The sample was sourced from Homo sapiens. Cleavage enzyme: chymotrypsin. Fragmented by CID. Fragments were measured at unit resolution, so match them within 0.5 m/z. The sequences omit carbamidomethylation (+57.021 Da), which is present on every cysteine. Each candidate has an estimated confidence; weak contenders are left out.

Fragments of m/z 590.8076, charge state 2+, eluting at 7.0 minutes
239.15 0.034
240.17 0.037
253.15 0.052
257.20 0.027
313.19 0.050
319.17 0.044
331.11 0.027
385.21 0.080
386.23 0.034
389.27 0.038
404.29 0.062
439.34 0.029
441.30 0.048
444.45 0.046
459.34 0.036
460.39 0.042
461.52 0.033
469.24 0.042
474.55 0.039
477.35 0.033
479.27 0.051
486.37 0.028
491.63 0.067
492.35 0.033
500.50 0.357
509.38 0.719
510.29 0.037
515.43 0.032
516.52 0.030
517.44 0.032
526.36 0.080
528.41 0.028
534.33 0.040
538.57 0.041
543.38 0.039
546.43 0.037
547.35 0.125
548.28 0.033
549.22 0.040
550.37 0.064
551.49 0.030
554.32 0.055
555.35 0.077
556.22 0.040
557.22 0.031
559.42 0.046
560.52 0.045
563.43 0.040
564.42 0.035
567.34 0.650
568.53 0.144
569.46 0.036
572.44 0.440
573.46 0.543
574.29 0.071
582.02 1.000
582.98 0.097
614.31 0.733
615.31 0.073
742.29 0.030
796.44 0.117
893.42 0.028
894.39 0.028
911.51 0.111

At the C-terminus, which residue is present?
It is tyrosine (Y).

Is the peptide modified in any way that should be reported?
No reportable modification.

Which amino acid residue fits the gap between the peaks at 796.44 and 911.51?
Taking the difference yields 115.07, in agreement with aspartate (D), residue mass 115.03.

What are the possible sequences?
#1 LRDNDKTRY | 0.99

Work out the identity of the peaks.
y3 439.34, y4 567.34, y6 796.44, y7 911.51, b3 385.21, b5 614.31, b8++ 500.50, y7-H2O 893.42, y7-NH3 894.39, b2-NH3 253.15, precursor-H2O++ 582.02, y4 iso1 568.53, b5 iso1 615.31

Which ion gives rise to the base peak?
The signal at m/z 582.02 is annotated precursor-H2O++: the whole peptide after loss of water.

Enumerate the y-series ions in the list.
y3, y4, y6 and y7.